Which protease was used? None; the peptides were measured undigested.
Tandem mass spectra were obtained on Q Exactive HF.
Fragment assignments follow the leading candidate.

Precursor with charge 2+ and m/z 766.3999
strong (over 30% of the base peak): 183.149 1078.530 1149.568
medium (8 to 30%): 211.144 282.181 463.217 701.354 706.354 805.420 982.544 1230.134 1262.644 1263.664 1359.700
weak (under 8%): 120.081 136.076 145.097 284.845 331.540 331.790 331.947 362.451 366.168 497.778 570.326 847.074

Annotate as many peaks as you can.
y3 +PSY (366.17); y4 +P (463.22); y6 +RS (706.35); y7 +V (805.42); y9 +SW (1078.53); y10 +A (1149.57); y11 +L (1262.64); y12 +P (1359.70); b9 (982.54); a2 (145.10); int(PL-CO) (183.15); int(PL) (211.14); int(APL) (282.18); imm. Y (136.08)

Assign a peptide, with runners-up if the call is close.
TAPLASWVRSPPSY - 99%